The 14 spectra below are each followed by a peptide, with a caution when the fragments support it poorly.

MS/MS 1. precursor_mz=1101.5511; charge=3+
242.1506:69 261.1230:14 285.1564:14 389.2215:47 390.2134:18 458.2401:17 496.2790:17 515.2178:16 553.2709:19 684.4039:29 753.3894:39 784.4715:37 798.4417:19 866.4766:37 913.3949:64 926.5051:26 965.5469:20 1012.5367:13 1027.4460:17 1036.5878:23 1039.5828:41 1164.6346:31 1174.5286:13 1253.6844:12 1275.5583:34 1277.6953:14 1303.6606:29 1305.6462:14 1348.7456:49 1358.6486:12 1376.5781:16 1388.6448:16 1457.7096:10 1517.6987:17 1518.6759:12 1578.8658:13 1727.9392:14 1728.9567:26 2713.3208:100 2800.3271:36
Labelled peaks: 913.3949 (y7); 1027.4460 (y8 +N); 1174.5286 (y9 +F); 1275.5583 (y10 +T); 1388.6448 (y11 +L); 1517.6987 (y12 +E); 2713.3208 (y23); 2800.3271 (y24 +S); 242.1506 (b2 +LQ); 389.2215 (b3 +F); 496.2790 (internal PGILD)
Call: LQFLSPGILDINTSWVELTFNPWHC[+57.0215]DAK selected as M+1 (fairly confident)
Explained intensity: 40%; Taxon: Danio rerio; Neutral mass: 3301.631 Da (M+1 peak); Residues whose order the peaks leave open: L1-Q2, P6-V16, P22-K28

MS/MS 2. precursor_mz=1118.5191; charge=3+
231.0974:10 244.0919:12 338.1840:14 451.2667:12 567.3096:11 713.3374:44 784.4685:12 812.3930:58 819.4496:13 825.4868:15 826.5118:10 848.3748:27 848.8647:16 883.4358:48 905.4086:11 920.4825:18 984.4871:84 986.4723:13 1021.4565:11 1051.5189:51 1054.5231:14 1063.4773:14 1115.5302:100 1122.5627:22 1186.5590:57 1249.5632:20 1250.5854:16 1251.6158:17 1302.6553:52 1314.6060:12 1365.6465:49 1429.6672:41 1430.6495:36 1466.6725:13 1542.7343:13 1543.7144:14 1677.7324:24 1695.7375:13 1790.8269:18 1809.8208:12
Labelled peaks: 338.1840 (y2 +YR); 451.2667 (y3 +L); 713.3374 (y5 +M[+15.9949]D); 812.3930 (y6 +V); 883.4358 (y7 +A); 984.4871 (y8 +T); 1115.5302 (y9 +M); 1186.5590 (y10 +A); 1314.6060 (y11 +Q); 1429.6672 (y12 +D); 1542.7343 (y13 +I); 1021.4565 (b9); 1249.5632 (b11 +LD); 1695.7375 (b15); 848.3748 (b15++); 920.4825 (y8-CH4SO); 1122.5627 (y10-CH4SO); 1365.6465 (y12-CH4SO); 1677.7324 (b15-H2O); 1790.8269 (b16-H2O); 231.0974 (internal ET); 244.0919 (internal DQ)
Call: SVC[+57.0215]GFHLGYLDSETELIDQAMTAVM[+15.9949]DLYR selected as M+3 (confident)
Explained intensity: 68%; Taxon: Danio rerio; Neutral mass: 3352.535 Da (M+3 peak); Residues whose order the peaks leave open: S1-Y9, L10-D11, S12-E15, M25-D26, Y28-R29

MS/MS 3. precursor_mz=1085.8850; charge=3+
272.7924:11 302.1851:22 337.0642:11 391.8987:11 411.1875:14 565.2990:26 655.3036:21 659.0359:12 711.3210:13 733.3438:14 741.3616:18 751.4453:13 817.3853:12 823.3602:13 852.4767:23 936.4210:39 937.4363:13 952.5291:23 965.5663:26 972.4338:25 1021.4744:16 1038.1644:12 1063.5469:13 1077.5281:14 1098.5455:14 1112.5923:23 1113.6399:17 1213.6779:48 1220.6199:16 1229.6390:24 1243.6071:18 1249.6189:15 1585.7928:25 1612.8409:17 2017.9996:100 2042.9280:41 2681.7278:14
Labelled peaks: 751.4453 (y6); 852.4767 (y7 +T); 965.5663 (y8 +I); 1213.6779 (y10 +TF); 655.3036 (b11++); 741.3616 (b13++ +TA); 936.4210 (b17++); 1021.4744 (b19++ +AV); 1077.5281 (b9-H2O); 1243.6071 (b23-H2O++)
Call: SRQELEQHSVDTASTSDAVTFITYVQTLK selected as M+1 (fairly confident)
Explained intensity: 30%; Taxon: Danio rerio; Neutral mass: 3254.633 Da (M+1 peak); Residues whose order the peaks leave open: S1-D11, T12-A13, S14-D17, A18-V19, T20-F21, Y24-K29

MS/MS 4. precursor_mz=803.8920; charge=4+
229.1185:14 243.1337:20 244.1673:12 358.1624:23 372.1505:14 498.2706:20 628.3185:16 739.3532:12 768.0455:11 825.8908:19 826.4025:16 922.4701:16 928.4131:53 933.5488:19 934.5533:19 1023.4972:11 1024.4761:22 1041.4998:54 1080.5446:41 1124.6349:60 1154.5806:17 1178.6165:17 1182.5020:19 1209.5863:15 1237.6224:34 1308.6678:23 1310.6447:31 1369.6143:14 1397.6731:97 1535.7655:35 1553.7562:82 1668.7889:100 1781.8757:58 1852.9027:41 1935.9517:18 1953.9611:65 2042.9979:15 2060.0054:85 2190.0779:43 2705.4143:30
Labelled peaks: 1535.7655 (y29++); 928.4131 (b10); 1041.4998 (b11 +I); 1154.5806 (b12 +I); 1397.6731 (y12-H2O); 1023.4972 (b11-H2O); 1024.4761 (b11-NH3); 1237.6224 (b13-H2O); 1308.6678 (b14-H2O)
Call: AASGNLNQGDIITAIDGVSTEGMTH[+57.0215]LEAQNK (doubtful); AASGNLNQGDIITAIDGVSTEGM[+57.0215]THLEAQNK (doubtful); AASGNLNQGDIITAIDGVSTE[+57.0215]GMTHLEAQNK (doubtful); AASGNLNQGDIITAID[+57.0215]GVSTEGMTHLEAQNK (doubtful)
Neutral mass: 3211.539 Da

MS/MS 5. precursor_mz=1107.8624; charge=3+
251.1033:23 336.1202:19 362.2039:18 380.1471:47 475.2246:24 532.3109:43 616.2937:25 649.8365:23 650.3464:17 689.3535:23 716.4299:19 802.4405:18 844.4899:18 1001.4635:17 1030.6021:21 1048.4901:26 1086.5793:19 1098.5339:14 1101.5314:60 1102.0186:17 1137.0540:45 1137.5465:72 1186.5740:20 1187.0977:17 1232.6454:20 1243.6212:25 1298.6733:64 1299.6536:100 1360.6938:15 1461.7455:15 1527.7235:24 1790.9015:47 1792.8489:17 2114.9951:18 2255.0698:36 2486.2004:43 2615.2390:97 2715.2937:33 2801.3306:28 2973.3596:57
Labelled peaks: 362.2039 (y3 +NTK); 532.3109 (y5 +GL); 716.4299 (y7 +AL); 844.4899 (y8 +Q); 1030.6021 (y10 +SV); 1232.6454 (y12 +SD); 1360.6938 (y13 +Q); 1461.7455 (y14 +T); 1001.4635 (y18++); 2114.9951 (y19 +L); 1101.5314 (y20++ +S); 1137.0540 (y21++ +A); 1186.5740 (y22++ +V); 2486.2004 (y23 +N); 1243.6212 (y23++); 2615.2390 (y24 +E); 2801.3306 (y26 +SV); 2973.3596 (y28 +GD); 1048.4901 (b10); 2255.0698 (y21-H2O); 336.1202 (internal YGD); 1137.5465 (y21++ isotope)
Call: LAYGDSVENVASLQDC[+57.0215]HTQSDSVQALGLNTK selected as M+1 (confident)
Explained intensity: 57%; Taxon: Danio rerio; Neutral mass: 3320.565 Da (M+1 peak); Residues whose order the peaks leave open: L1-Y3, G4-D5, S6-V7, Q14-H17, S20-D21, S22-V23, A25-L26, G27-L28, N29-K31

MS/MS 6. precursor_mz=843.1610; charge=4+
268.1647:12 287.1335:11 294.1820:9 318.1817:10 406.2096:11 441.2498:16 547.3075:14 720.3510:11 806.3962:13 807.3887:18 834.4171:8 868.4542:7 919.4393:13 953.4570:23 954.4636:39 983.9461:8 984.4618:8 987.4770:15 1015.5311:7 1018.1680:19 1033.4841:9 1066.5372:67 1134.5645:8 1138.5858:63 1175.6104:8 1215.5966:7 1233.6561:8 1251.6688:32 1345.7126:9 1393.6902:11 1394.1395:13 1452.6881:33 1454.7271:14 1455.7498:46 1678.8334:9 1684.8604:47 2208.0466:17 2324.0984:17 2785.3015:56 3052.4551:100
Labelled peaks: 294.1820 (y2 +FK); 441.2498 (y3 +F); 1452.6881 (y12); 919.4393 (y15++ +C[+57.0215]PK); 1033.4841 (y17++ +VE); 2208.0466 (y19 +AA); 2785.3015 (y24); 3052.4551 (y27 +PGI); 1018.1680 (y27+++); 318.1817 (b3 +AVF); 268.1647 (internal PGI)
Call: AVFPGIPDHLDAAVEC[+57.0215]PKPDC[+57.0215]PNDTVIFFK (fairly confident)
Mass error: -1.8 ppm; Explained intensity: 35%; Taxon: Danio rerio; Neutral mass: 3368.615 Da; Residues whose order the peaks leave open: A1-F3, P4-I6, P7-D11, V14-E15, C16-K18, P19-I27, F29-K30

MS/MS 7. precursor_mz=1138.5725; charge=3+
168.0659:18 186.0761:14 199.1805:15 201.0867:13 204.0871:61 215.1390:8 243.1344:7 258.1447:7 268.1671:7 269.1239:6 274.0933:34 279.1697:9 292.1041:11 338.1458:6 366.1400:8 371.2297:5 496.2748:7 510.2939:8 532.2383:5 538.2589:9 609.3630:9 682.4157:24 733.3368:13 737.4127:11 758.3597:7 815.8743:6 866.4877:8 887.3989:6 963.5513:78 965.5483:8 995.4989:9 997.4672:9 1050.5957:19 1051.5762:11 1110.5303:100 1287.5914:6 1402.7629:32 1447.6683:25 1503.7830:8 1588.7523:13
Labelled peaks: 682.4157 (y6); 866.4877 (y8 +PS); 963.5513 (y9 +P); 1050.5957 (y10 +S); 201.0867 (b2 +AE); 1588.7523 (b16)
Call: AENEAGVGHPSEPTVIMTIEDAISPPSPPLEVK selected as M+2 (tentative)
Neutral mass: 3412.696 Da (M+2 peak)

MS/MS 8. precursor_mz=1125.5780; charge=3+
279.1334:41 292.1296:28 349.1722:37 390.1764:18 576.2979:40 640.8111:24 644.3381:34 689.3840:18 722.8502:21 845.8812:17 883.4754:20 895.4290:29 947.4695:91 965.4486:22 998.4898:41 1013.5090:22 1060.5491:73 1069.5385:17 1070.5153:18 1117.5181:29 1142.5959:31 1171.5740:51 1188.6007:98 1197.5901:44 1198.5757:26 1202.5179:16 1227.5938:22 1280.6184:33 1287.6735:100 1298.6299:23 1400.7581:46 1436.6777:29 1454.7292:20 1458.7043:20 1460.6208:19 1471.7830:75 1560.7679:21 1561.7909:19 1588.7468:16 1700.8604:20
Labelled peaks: 349.1722 (y3 +SDK); 576.2979 (y5 +NL); 689.3840 (y6 +L); 947.4695 (y8 +EE); 1060.5491 (y9 +L); 1188.6007 (y10 +Q); 1287.6735 (y11 +V); 644.3381 (y11++); 1400.7581 (y12 +L); 1471.7830 (y13 +A); 883.4754 (b7); 998.4898 (b8 +D); 1069.5385 (b9 +A); 1197.5901 (b10 +Q); 1298.6299 (b11 +T); 1560.7679 (b13 +YV); 895.4290 (b15++ +ND); 1171.5740 (y10-NH3); 1280.6184 (b11-H2O); 640.8111 (b11-H2O++); 722.8502 (b12-NH3++)
Call: IIIHENYDAQTYVNDIALVQLEELNLSDK selected as M+1 (confident)
Explained intensity: 68%; Taxon: Danio rerio; Neutral mass: 3373.712 Da (M+1 peak); Residues whose order the peaks leave open: I1-Y7, Y12-V13, N14-D15, N25-L26, S27-K29

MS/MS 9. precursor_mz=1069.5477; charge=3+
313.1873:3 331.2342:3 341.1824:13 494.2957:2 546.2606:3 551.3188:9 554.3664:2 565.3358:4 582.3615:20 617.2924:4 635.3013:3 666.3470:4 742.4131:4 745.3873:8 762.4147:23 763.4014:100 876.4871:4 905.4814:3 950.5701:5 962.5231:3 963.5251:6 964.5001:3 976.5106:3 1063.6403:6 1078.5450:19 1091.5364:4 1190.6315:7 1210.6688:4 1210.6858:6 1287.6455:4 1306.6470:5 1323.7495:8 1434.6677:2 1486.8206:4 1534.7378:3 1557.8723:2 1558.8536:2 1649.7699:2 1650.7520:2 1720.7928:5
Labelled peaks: 331.2342 (y3 +LAK); 494.2957 (y4 +Y); 551.3188 (y5 +G); 666.3470 (y6 +N[+0.9840]); 763.4014 (y7 +P); 876.4871 (y8 +I); 963.5251 (y9 +S); 1078.5450 (y10 +D); 1306.6470 (y12 +DI); 1534.7378 (y14 +NN); 1649.7699 (y15 +D); 1720.7928 (y16 +A); 582.3615 (b6); 950.5701 (b10); 1063.6403 (b11 +L); 1210.6858 (b12 +M[+15.9949]); 1323.7495 (b13 +L); 1486.8206 (b14 +Y); 1557.8723 (b15 +A); 565.3358 (b6-NH3); 554.3664 (a6); 341.1824 (internal PSGV); 617.2924 (internal PN[+0.9840]GYLA)
Call: KLPSGVPASLLM[+15.9949]LYADNNDIDSIPN[+0.9840]GYLAK (confident)
Mass error: -0.1 ppm; Explained intensity: 75%; Taxon: Danio rerio; Neutral mass: 3205.621 Da; Residues whose order the peaks leave open: K1-V6, P7-L10, D19-I20, L28-K30

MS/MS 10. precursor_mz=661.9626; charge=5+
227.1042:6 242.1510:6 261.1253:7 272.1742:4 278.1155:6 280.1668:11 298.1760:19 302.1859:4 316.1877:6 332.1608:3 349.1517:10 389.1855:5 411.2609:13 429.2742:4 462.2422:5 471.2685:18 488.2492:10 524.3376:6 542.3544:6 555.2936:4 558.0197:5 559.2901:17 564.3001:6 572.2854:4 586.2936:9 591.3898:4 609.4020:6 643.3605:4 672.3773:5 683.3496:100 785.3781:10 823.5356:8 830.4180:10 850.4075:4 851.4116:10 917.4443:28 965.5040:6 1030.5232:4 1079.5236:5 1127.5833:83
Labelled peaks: 272.1742 (y2 +PR); 471.2685 (y4 +AQ); 586.2936 (y5 +D); 683.3496 (y6 +P); 830.4180 (y7 +F); 917.4443 (y8 +S); 1030.5232 (y9 +L); 1127.5833 (y10 +P); 564.3001 (y10++); 316.1877 (b3 +TIT); 429.2742 (b4 +I); 542.3544 (b5 +L); 823.5356 (b8 +PAL); 555.2936 (y10-H2O++); 298.1760 (b3-H2O); 411.2609 (b4-H2O); 524.3376 (b5-H2O); 227.1042 (internal EP); 242.1510 (internal IQ); 278.1155 (internal YN); 332.1608 (internal SFP); 349.1517 (internal YNA); 488.2492 (internal PIYN); 559.2901 (internal PIYNA); 672.3773 (internal PIYNAI)
Call: TITILPALIQSEPEPIYNAIPLSFPDAQPR selected as M+1 (fairly confident)
Explained intensity: 81%; Taxon: Danio rerio; Neutral mass: 3304.777 Da (M+1 peak); Residues whose order the peaks leave open: T1-T3, P6-L8, I9-I20, A27-Q28, P29-R30

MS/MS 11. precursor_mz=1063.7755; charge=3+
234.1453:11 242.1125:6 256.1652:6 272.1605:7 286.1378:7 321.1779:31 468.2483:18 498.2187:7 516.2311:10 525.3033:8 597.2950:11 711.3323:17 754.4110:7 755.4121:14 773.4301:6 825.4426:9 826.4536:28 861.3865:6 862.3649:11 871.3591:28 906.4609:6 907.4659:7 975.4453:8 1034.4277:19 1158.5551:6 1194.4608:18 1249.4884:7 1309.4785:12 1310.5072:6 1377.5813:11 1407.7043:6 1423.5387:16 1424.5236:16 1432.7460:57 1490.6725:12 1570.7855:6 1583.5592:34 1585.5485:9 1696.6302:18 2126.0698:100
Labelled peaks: 234.1453 (y2 +SK); 321.1779 (y3 +S); 468.2483 (y4 +F); 597.2950 (y5 +E); 711.3323 (y6 +N); 871.3591 (y7 +C[+57.0215]); 1034.4277 (y8 +Y); 1194.4608 (y9 +C[+57.0215]); 1309.4785 (y10 +D); 1423.5387 (y11 +N); 1583.5592 (y12 +C[+57.0215]); 1696.6302 (y13 +L); 272.1605 (b3 +SLA); 516.2311 (b5 +DE); 1377.5813 (b13); 1490.6725 (b14 +L); 498.2187 (b5-H2O)
Call: SLADEPFTSQDDALLC[+57.0215]NDC[+57.0215]YC[+57.0215]NEFSSK selected as M+3 (confident)
Explained intensity: 45%; Taxon: Danio rerio; Neutral mass: 3188.305 Da (M+3 peak); Residues whose order the peaks leave open: S1-A3, D4-E5, P6-A13, S26-K27

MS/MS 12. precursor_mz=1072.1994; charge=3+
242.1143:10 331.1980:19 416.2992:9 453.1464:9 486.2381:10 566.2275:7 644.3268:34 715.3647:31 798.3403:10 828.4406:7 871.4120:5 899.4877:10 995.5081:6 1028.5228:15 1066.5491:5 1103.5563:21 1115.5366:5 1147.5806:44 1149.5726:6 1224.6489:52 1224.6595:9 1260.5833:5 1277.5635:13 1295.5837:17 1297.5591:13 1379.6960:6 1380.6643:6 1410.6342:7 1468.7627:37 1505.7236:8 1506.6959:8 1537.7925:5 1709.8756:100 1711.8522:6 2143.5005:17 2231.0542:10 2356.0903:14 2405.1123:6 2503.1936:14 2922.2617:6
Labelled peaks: 331.1980 (y3 +PSK); 644.3268 (y6 +PTD); 715.3647 (y7 +A); 828.4406 (y8 +I); 899.4877 (y9 +A); 1028.5228 (y10 +E); 1224.6489 (y12 +PV); 1468.7627 (y14 +PF); 1709.8756 (y17 +PGS); 1295.5837 (b12); 1505.7236 (b14 +PI); 1537.7925 (y15-H2O); 871.4120 (b8-H2O); 1277.5635 (b12-H2O); 242.1143 (internal PGS); 486.2381 (internal PGSPF)
Call: GPYEVELTYDGAPIPGSPFPVEAIAPTDPSK (tentative)
Neutral mass: 3213.576 Da

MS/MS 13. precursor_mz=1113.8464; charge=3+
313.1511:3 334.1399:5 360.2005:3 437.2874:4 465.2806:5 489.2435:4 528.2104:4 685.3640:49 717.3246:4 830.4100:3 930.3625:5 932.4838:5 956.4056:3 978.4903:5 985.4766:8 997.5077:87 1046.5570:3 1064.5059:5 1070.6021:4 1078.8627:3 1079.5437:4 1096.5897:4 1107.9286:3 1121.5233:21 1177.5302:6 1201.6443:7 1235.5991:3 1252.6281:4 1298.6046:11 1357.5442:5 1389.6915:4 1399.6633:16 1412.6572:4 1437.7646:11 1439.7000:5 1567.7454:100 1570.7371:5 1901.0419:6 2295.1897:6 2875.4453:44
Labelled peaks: 360.2005 (y3 +NAR); 489.2435 (y4 +E); 685.3640 (y6 +PV); 997.5077 (y9 +PSQ); 1298.6046 (y11 +WD); 1399.6633 (y12 +T); 1177.5302 (y20++); 985.4766 (b10); 1252.6281 (b13 +PGL); 1412.6572 (b14 +C[+57.0215]); 1064.5059 (b11-H2O); 1235.5991 (b13-NH3); 313.1511 (internal PSQ); 528.2104 (internal PDWE)
Call: ALGALVDNC[+57.0215]APGLC[+57.0215]PDWETWDPSQPVENAR selected as M+1 (fairly confident)
Explained intensity: 43%; Taxon: Danio rerio; Neutral mass: 3338.517 Da (M+1 peak); Residues whose order the peaks leave open: A1-A10, P11-L13, P15-E18, W20-D21, P22-Q24, P25-V26, N28-R30

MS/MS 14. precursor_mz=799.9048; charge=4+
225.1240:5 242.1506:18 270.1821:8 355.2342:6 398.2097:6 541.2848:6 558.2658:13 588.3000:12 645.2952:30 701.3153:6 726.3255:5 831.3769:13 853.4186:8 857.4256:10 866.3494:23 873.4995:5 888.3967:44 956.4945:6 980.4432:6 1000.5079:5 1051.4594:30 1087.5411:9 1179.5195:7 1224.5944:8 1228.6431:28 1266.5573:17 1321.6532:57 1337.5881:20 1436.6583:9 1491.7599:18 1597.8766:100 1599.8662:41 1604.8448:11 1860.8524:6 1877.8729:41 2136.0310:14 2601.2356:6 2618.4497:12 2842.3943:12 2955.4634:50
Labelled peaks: 1000.5079 (y10); 1087.5411 (y11 +S); 1224.5944 (y12 +H); 1321.6532 (y13 +P); 1491.7599 (y15 +GL); 1604.8448 (y16 +I); 2136.0310 (y22); 2601.2356 (y26); 2842.3943 (y28 +LQ); 2955.4634 (y29 +L); 242.1506 (b2 +IQ); 355.2342 (b3 +L); 225.1240 (b2-NH3)
Call: IQLLQHEQAGGDSSQIGLPHSSLVSSEHGGK (tentative)
Neutral mass: 3195.590 Da

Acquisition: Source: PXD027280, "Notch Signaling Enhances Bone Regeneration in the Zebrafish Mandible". This one is from Danio rerio. Homogenized mandible tissue protein (200 µg) digested by FASP with LysC and trypsin, C18 desalted; nanoUPLC 180 min reversed-phase gradient on Q Exactive HF, positive ESI, Top15 data-dependent HCD. Protein digestion was performed with trypsin. Mass spectrometer used: Q Exactive HF. These are deconvoluted peaks, so an ion of higher charge, the precursor included, can appear at its 1+ m/z.